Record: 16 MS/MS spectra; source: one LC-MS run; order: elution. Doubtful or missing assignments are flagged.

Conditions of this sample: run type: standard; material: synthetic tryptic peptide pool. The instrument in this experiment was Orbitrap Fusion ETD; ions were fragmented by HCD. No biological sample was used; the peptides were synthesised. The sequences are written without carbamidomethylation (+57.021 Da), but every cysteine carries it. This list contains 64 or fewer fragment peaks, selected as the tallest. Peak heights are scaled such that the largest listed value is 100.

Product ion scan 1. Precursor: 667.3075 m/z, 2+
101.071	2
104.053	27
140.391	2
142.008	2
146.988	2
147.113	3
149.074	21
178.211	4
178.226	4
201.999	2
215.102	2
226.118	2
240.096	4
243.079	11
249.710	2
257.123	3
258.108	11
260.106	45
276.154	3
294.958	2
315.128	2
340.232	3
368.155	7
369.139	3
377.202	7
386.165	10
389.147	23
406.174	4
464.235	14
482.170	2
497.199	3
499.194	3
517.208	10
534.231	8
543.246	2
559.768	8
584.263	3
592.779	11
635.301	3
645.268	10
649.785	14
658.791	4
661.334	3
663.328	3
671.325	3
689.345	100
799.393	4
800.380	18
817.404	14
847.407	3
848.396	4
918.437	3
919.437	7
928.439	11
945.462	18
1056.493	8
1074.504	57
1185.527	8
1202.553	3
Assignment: MQEQQPQSTEK - 0.99
Precursor error: +1.8 ppm | Observed mass: 1332.600 Da
Assignments: y1 = 147.113, y2 = 276.154, y3 = 377.202, y4 = 464.235, y6 = 689.345, y7 = 817.404, y8 = 945.462, y9 = 1074.504, y10 = 1202.553, b2 = 260.106, b3 = 389.147, b4 = 517.208, b5 = 645.268, y6-H2O = 671.325, y7-H2O = 799.393, y7-NH3 = 800.380, y8-NH3 = 928.439, y9-H2O = 1056.493, y10-NH3 = 1185.527, y10-H2O^2 = 592.779, b2-NH3 = 243.079, b4-H2O = 499.194, precursor-NH3^2 = 658.791, internal-QP = 226.118, internal-QE-H2O = 240.096, internal-QQ = 257.123, internal-QE = 258.108, internal-QEQ-H2O = 368.155, internal-QEQ = 386.165, internal-PQSTE = 543.246, immonium Q = 101.071, immonium M = 104.053

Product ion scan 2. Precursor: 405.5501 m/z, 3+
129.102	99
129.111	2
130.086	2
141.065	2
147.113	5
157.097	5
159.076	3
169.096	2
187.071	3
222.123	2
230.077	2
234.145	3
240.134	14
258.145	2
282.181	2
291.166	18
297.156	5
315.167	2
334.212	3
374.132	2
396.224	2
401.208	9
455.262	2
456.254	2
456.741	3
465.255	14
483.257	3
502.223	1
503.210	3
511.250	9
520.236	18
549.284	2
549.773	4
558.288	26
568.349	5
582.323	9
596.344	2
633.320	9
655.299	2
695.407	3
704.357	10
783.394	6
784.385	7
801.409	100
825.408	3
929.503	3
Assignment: VGEKPALNDGSK - 0.99
Precursor error: -1.5 ppm | Observed mass: 1213.628 Da
Assignments: y1 = 147.113, y2 = 234.145, y3 = 291.166, y5 = 520.236, y6 = 633.320, y7 = 704.357, y8 = 801.409, y8^2 = 401.208, y9 = 929.503, y9^2 = 465.255, y11^2 = 558.288, b2 = 157.097, b6 = 582.323, b7 = 695.407, y1-NH3 = 130.086, y5-H2O = 502.223, y5-NH3 = 503.210, y8-H2O = 783.394, y8-NH3 = 784.385, y9-H2O^2 = 456.254, y9-NH3^2 = 456.741, y11-H2O^2 = 549.284, y11-NH3^2 = 549.773, b4-H2O = 396.224, a2 = 129.102, a3 = 258.145, internal-GE-CO = 159.076, internal-PA = 169.096, internal-GE = 187.071, internal-ND = 230.077, internal-PAL = 282.181, internal-GEK-H2O = 297.156, internal-GEK = 315.167, internal-NDGS = 374.132, internal-PALND = 511.250

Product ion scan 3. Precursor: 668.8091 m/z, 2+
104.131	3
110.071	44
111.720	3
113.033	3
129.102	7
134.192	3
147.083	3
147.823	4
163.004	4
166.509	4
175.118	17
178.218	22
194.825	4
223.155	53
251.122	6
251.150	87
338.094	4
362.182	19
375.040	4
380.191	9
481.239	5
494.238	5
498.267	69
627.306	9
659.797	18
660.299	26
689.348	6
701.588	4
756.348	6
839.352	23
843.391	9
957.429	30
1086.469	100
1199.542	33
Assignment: HLENSEEPPER - 0.99
Precursor error: -1.4 ppm | Observed mass: 1335.604 Da
Assignments: y1 = 175.118, y4 = 498.267, y5 = 627.306, y6 = 756.348, y7 = 843.391, y8 = 957.429, y9 = 1086.469, y10 = 1199.542, b2 = 251.150, b3 = 380.191, b4 = 494.238, b7 = 839.352, y4-NH3 = 481.239, b3-H2O = 362.182, a2 = 223.155, precursor-H2O^2 = 659.797, precursor-NH3^2 = 660.299, immonium H = 110.071

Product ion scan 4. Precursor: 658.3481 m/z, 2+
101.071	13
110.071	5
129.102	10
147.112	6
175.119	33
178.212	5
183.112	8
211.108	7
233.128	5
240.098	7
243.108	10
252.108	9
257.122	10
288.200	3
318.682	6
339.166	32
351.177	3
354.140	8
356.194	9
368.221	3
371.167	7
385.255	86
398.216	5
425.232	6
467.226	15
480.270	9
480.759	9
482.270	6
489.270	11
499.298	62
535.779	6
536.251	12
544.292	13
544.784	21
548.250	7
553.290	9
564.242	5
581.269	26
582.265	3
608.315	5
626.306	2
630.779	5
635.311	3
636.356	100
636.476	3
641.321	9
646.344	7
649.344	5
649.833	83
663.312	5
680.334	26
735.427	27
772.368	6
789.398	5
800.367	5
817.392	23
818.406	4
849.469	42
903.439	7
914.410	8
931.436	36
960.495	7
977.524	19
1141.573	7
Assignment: (pyro)-QVQQNVHNPIR - 0.99
Precursor error: +1.8 ppm | Observed mass: 1314.682 Da
Assignments: y1 = 175.119, y2 = 288.200, y3 = 385.255, y4 = 499.298, y5 = 636.356, y5^2 = 318.682, y6 = 735.427, y6^2 = 368.221, y7 = 849.469, y7^2 = 425.232, y8 = 977.524, y8^2 = 489.270, y9^2 = 553.290, b2 = 211.108, b3 = 339.166, b4 = 467.226, b5 = 581.269, b6 = 680.334, b7 = 817.392, b8 = 931.436, b10 = 1141.573, y4-NH3 = 482.270, y8-NH3 = 960.495, y8-NH3^2 = 480.759, y9-NH3^2 = 544.784, b5-NH3 = 564.242, b6-NH3 = 663.312, b7-NH3 = 800.367, b8-NH3 = 914.410, a2 = 183.112, a7 = 789.398, a8 = 903.439, precursor-H2O^2 = 649.344, precursor-NH3^2 = 649.833, internal-QN = 243.108, internal-HN = 252.108, internal-QQ = 257.122, internal-NVH = 351.177, internal-VQQ = 356.194, internal-QQN = 371.167, immonium Q = 101.071, immonium H = 110.071, b5 isotope = 582.265, b7 isotope = 818.406

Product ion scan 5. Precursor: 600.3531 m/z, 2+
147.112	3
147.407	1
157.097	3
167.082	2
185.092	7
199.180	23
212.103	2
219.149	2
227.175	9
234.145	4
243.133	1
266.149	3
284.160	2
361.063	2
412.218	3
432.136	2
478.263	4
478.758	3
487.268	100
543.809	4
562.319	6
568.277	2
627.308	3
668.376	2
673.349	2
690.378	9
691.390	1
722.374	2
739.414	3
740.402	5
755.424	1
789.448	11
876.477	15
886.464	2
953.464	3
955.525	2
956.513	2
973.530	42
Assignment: ILPSVQTNISK - 0.99
Precursor error: -0.4 ppm | Observed mass: 1198.692 Da
Assignments: y1 = 147.112, y2 = 234.145, y5 = 562.319, y6 = 690.378, y7 = 789.448, y8 = 876.477, y9 = 973.530, y9^2 = 487.268, y10^2 = 543.809, b2 = 227.175, y6-NH3 = 673.349, y9-H2O = 955.525, y9-NH3 = 956.513, y9-H2O^2 = 478.263, y9-NH3^2 = 478.758, a2 = 199.180, internal-PS-CO = 157.097, internal-PS-H2O = 167.082, internal-PS = 185.092, internal-PSV-H2O = 266.149, internal-PSV = 284.160, internal-PSVQ = 412.218, internal-PSVQTN = 627.308, y6 isotope = 691.390

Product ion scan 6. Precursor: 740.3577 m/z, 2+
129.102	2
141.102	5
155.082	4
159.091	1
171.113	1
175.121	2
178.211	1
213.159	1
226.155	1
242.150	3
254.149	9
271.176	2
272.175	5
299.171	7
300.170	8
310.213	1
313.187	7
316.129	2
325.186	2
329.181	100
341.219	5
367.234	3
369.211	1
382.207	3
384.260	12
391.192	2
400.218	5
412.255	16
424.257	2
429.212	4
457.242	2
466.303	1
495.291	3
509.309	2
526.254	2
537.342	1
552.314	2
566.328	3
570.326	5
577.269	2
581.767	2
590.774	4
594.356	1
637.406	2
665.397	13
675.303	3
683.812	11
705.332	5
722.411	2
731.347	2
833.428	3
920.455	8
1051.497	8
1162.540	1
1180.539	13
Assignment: IWEMSKQWSER - 0.99
Precursor error: +2.2 ppm | Observed mass: 1478.701 Da
Assignments: y1 = 175.121, y3 = 391.192, y4 = 577.269, y5 = 705.332, y6 = 833.428, y7 = 920.455, y8 = 1051.497, y8^2 = 526.254, y9 = 1180.539, y9^2 = 590.774, y10^2 = 683.812, b2 = 300.170, b3 = 429.212, y9-H2O = 1162.540, y9-H2O^2 = 581.767, y10-NH3^2 = 675.303, a2 = 272.175, precursor-H2O^2 = 731.347, immonium W = 159.091

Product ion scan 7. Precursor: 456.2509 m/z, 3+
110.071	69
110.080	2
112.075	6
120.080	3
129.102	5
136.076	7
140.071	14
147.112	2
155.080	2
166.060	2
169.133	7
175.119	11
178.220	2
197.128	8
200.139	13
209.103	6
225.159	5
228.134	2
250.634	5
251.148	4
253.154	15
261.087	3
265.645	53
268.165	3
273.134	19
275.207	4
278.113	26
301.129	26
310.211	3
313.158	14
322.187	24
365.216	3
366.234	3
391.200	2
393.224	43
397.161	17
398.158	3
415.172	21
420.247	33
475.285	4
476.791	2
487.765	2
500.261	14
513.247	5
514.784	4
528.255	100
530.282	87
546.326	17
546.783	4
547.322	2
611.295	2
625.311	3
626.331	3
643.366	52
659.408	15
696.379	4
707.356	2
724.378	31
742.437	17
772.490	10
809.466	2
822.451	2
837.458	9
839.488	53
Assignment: HYNIPVIHAFR - 0.99
Precursor error: +0.2 ppm | Observed mass: 1365.731 Da
Assignments: y1 = 175.119, y2 = 322.187, y3 = 393.224, y4 = 530.282, y4^2 = 265.645, y5 = 643.366, y6 = 742.437, y7 = 839.488, y7^2 = 420.247, y8^2 = 476.791, b2 = 301.129, b3 = 415.172, b4 = 528.255, b5 = 625.311, b5^2 = 313.158, b6 = 724.378, b7 = 837.458, b8^2 = 487.765, b3-H2O = 397.161, b6-NH3 = 707.356, a2 = 273.134, a4 = 500.261, a6 = 696.379, a7 = 809.466, internal-PV-CO = 169.133, internal-PV = 197.128, internal-NI-CO = 200.139, internal-HA = 209.103, internal-NI = 228.134, internal-IH = 251.148, internal-YN = 278.113, internal-IPV = 310.211, internal-YNI = 391.200, immonium H = 110.071, immonium F = 120.080, immonium Y = 136.076, b3-H2O isotope = 398.158

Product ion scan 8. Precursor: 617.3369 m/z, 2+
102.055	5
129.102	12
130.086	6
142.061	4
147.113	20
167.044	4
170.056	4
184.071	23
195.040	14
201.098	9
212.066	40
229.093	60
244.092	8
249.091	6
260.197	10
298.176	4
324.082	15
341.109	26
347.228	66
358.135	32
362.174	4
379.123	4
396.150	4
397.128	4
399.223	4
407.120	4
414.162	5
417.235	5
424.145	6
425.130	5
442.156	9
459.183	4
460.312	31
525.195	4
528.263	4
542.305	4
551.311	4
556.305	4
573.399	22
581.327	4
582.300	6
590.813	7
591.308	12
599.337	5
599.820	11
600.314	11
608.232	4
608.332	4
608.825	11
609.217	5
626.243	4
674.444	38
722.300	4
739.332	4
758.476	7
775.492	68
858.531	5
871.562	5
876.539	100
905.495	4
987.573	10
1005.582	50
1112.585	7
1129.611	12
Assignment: NNETTTLISLK - 0.99
Precursor error: -1.6 ppm | Observed mass: 1232.659 Da
Assignments: y1 = 147.113, y2 = 260.197, y3 = 347.228, y4 = 460.312, y5 = 573.399, y6 = 674.444, y7 = 775.492, y8 = 876.539, y9 = 1005.582, b2 = 229.093, b3 = 358.135, b4 = 459.183, y1-H2O = 129.102, y1-NH3 = 130.086, y8-H2O = 858.531, y9-H2O = 987.573, y10-H2O^2 = 551.311, b2-NH3 = 212.066, b3-NH3 = 341.109, b4-NH3 = 442.156, a2 = 201.098, precursor-H2O^2 = 608.332, precursor-NH3^2 = 608.825, internal-NE = 244.092, internal-TTTL = 417.235, immonium E = 102.055

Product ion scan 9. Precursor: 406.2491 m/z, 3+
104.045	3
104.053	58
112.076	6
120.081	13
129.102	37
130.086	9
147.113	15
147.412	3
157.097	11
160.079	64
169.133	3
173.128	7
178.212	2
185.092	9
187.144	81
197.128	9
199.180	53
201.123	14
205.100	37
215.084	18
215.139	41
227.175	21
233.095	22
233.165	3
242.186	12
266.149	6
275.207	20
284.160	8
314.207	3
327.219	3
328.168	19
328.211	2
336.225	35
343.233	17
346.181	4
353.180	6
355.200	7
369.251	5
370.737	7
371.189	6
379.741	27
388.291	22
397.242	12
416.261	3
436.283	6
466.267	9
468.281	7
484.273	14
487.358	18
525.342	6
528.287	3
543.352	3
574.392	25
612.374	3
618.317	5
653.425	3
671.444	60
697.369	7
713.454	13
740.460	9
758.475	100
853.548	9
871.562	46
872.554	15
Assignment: MTLISPSVLKK - 0.99
Precursor error: -0.5 ppm | Observed mass: 1215.725 Da
Assignments: y1 = 147.113, y2 = 275.207, y3 = 388.291, y4 = 487.358, y5 = 574.392, y6 = 671.444, y6^2 = 336.225, y7 = 758.475, y7^2 = 379.741, y8 = 871.562, y8^2 = 436.283, y10^2 = 543.352, b2 = 233.095, b3 = 346.181, y1-H2O = 129.102, y1-NH3 = 130.086, y6-H2O^2 = 327.219, y7-H2O = 740.460, y7-H2O^2 = 370.737, y8-H2O = 853.548, b2-H2O = 215.084, b3-H2O = 328.168, b5-H2O = 528.287, a2 = 205.100, internal-SP-CO = 157.097, internal-IS-CO = 173.128, internal-SP = 185.092, internal-TL-CO = 187.144, internal-TL-H2O = 197.128, internal-LI-CO = 199.180, internal-IS = 201.123, internal-TL = 215.139, internal-LI = 227.175, internal-LK = 242.186, internal-PSV-H2O = 266.149, internal-PSV = 284.160, internal-LIS = 314.207, internal-SPSV = 371.189, internal-PSVL = 397.242, internal-PSVLK = 525.342, immonium M = 104.053, y8 isotope = 872.554

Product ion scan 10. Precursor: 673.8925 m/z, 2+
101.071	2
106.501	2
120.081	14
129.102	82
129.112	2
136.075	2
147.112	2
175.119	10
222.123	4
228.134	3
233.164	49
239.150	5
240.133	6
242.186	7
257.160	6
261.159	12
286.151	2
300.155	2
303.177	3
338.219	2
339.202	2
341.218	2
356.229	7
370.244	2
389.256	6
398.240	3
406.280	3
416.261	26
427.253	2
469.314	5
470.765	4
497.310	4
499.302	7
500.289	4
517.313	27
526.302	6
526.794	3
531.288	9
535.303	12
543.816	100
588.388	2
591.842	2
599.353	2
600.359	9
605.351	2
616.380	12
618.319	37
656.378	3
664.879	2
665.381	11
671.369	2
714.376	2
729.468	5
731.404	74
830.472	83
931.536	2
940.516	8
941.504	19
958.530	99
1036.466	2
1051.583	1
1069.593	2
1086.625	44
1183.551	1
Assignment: FIKQVLSDLQR - 0.99
Precursor error: -1.0 ppm | Observed mass: 1345.770 Da
Assignments: y1 = 175.119, y2 = 303.177, y3 = 416.261, y4 = 531.288, y5 = 618.319, y6 = 731.404, y7 = 830.472, y8 = 958.530, y9 = 1086.625, y9^2 = 543.816, y10^2 = 600.359, b2 = 261.159, b3 = 389.256, b4 = 517.313, b5 = 616.380, b6 = 729.468, y2-NH3 = 286.151, y6-NH3 = 714.376, y8-H2O = 940.516, y8-NH3 = 941.504, y8-H2O^2 = 470.765, y9-NH3 = 1069.593, y9-NH3^2 = 535.303, y10-NH3^2 = 591.842, b4-H2O = 499.302, b4-NH3 = 500.289, b5-NH3 = 599.353, b6-H2O^2 = 356.229, a2 = 233.164, a5 = 588.388, precursor-NH3^2 = 665.381, internal-QV = 228.134, internal-IK = 242.186, internal-KQ = 257.160, internal-QVL = 341.218, internal-IKQ = 370.244, internal-IKQV = 469.314, immonium Q = 101.071, immonium F = 120.081, immonium R = 129.112

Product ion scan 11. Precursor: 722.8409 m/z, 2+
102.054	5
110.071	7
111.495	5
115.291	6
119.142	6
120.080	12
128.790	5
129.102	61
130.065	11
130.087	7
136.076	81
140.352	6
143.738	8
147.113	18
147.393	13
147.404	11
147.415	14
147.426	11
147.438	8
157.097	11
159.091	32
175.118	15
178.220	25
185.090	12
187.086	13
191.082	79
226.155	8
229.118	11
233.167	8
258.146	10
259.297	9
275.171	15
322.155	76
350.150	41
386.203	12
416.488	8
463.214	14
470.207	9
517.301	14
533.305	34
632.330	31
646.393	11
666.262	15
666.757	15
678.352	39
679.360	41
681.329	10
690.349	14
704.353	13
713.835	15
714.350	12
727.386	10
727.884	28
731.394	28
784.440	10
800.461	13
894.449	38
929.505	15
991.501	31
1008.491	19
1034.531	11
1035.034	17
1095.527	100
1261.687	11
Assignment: YWSNYVDLEQK - 0.99
Precursor error: +0.1 ppm | Observed mass: 1443.667 Da
Assignments: y1 = 147.113, y2 = 275.171, y4 = 517.301, y5 = 632.330, y6 = 731.394, y7 = 894.449, y8 = 1008.491, y9 = 1095.527, b2 = 350.150, y1-H2O = 129.102, y1-NH3 = 130.087, y2-NH3 = 258.146, y3-H2O = 386.203, a2 = 322.155, precursor-H2O^2 = 713.835, internal-DL = 229.118, immonium E = 102.054, immonium Y = 136.076, immonium W = 159.091

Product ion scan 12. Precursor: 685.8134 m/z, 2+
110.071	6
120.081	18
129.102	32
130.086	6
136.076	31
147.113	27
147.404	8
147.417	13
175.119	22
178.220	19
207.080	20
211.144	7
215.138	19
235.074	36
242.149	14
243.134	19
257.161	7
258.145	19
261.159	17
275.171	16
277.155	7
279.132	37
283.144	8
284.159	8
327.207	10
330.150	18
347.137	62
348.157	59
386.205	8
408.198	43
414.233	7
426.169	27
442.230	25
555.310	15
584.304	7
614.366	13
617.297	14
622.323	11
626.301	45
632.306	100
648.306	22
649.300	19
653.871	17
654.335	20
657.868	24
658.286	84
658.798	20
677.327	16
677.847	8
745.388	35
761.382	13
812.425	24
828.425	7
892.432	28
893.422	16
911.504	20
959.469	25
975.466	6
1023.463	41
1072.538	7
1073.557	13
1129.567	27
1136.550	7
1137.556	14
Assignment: M(ox)SIMM(ox)LPMEQK - 0.80; alternatively M(ox)SIMMLPM(ox)EQK - 0.15
Too few site-determining ions to place the modification firmly.
Observed mass: 1369.612 Da
Assignments (top candidate): y1 = 147.113, y2 = 275.171, y5 = 632.306, y6 = 745.388, y7 = 892.432, y8 = 1023.463, y9 = 1136.550, b2 = 235.074, b3 = 348.157, y1-H2O = 129.102, y1-NH3 = 130.086, y2-H2O = 257.161, y2-NH3 = 258.145, y3-H2O = 386.205, y7-CH4SO = 828.425, y8-CH4SO = 959.469, y9-CH4SO = 1072.538, b3-CH4SO = 284.159, b3-H2O = 330.150, a2 = 207.080, y7 isotope = 893.422

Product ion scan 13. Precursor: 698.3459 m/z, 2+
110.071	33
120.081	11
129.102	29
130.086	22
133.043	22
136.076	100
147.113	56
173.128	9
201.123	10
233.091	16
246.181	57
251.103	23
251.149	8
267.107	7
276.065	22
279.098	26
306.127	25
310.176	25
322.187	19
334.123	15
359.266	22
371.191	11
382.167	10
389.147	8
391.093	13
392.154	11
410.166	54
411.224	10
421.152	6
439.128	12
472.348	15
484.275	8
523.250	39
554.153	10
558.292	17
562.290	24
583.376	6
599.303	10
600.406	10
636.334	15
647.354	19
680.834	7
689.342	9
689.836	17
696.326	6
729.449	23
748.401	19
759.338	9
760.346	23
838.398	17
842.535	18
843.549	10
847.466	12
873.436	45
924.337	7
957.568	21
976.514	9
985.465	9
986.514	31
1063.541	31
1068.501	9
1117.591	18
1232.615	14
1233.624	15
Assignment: YDCDLEQLIVK - 0.99
Precursor error: +1.5 ppm | Observed mass: 1394.677 Da
Assignments: y1 = 147.113, y2 = 246.181, y3 = 359.266, y4 = 472.348, y5 = 600.406, y6 = 729.449, y7 = 842.535, y8 = 957.568, y9 = 1117.591, y10 = 1232.615, b2 = 279.098, b3 = 439.128, b4 = 554.153, b7 = 924.337, y1-H2O = 129.102, y1-NH3 = 130.086, y5-NH3 = 583.376, a2 = 251.103, precursor-H2O^2 = 689.342, precursor-NH3^2 = 689.836, internal-LEQ = 371.191, internal-CDL = 389.147, internal-DCD = 391.093, internal-LEQL = 484.275, immonium C(cam) = 133.043, immonium Y = 136.076, y7 isotope = 843.549, y10 isotope = 1233.624
Likely also present: M(ox)WSEVTPLDFR/2 at m/z 698.83, with y2 = 322.187, b2 = 334.123, b3 = 421.152, y5 = 647.354, y6 = 748.401, y7 = 847.466, y8 = 976.514, y9 = 1063.541

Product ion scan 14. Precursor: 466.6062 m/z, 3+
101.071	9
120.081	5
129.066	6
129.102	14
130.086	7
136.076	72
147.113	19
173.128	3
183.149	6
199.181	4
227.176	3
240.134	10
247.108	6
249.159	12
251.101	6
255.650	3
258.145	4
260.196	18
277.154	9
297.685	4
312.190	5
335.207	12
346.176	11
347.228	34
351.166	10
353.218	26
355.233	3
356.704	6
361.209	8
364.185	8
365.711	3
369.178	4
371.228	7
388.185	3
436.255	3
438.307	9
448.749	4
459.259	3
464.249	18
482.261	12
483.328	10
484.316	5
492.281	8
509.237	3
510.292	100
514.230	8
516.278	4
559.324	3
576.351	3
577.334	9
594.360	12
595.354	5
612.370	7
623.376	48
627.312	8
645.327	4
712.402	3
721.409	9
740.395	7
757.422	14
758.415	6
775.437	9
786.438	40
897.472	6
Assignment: EKLLQYLYSLK - 0.99
Precursor error: +0.1 ppm | Observed mass: 1396.797 Da
Assignments: y1 = 147.113, y2 = 260.196, y3 = 347.228, y4 = 510.292, y4^2 = 255.650, y5 = 623.376, y5^2 = 312.190, y6 = 786.438, b2 = 258.145, b3 = 371.228, b4 = 484.316, b5 = 612.370, b6 = 775.437, y1-H2O = 129.102, y1-NH3 = 130.086, y4-H2O = 492.281, y7-NH3 = 897.472, y7-H2O^2 = 448.749, b2-H2O = 240.134, b3-H2O = 353.218, b5-H2O = 594.360, b5-H2O^2 = 297.685, b6-H2O = 757.422, internal-LL-CO = 199.181, internal-LL = 227.176, internal-YL-CO = 249.159, internal-YS = 251.101, internal-YL = 277.154, internal-LYS-H2O = 346.176, internal-LLQ = 355.233, internal-LYS = 364.185, internal-KLLQ = 483.328, immonium Q = 101.071, immonium Y = 136.076, b5-H2O isotope = 595.354, b6-H2O isotope = 758.415

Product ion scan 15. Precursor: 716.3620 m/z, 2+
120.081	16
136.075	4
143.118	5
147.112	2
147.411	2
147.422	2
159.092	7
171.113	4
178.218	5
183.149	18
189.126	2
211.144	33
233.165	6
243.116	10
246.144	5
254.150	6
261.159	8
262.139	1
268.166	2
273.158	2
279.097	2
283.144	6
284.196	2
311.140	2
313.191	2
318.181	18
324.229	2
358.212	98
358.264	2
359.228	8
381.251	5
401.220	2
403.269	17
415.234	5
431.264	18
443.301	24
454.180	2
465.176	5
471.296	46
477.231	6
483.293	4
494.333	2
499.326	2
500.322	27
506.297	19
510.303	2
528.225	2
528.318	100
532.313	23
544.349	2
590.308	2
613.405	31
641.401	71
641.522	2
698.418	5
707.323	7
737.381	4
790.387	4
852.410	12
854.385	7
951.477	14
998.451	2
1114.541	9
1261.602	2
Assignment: GLFYVDFLSQDK - 0.90
Precursor error: +0.9 ppm | Observed mass: 1430.709 Da
Assignments: y1 = 147.112, y2 = 262.139, y4 = 477.231, y5 = 590.308, y6 = 737.381, y7 = 852.410, y8 = 951.477, y9 = 1114.541, y10 = 1261.602, b2 = 171.113, b3 = 318.181, a2 = 143.118, immonium F = 120.081, immonium Y = 136.075

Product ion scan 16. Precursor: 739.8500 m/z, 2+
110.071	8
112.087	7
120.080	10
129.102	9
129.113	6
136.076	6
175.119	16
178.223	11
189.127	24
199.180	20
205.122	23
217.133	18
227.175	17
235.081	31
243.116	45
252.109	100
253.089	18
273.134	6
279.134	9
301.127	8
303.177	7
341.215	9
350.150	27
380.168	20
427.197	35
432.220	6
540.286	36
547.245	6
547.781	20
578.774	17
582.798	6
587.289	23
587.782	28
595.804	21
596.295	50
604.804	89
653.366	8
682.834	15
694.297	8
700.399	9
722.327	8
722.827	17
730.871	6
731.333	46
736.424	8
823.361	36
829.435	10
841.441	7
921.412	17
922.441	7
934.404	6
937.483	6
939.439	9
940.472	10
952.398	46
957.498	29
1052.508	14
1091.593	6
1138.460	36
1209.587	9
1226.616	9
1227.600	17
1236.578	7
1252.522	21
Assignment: LLNWEEFDEQR - 0.99
Precursor error: +1.1 ppm | Observed mass: 1477.685 Da
Assignments: y1 = 175.119, y2 = 303.177, y3 = 432.220, y4 = 547.245, y6 = 823.361, y7 = 952.398, y9 = 1252.522, b2 = 227.175, b3 = 341.215, a2 = 199.180, precursor-NH3^2 = 731.333, immonium R-NH3 = 112.087, immonium F = 120.080, immonium R = 129.113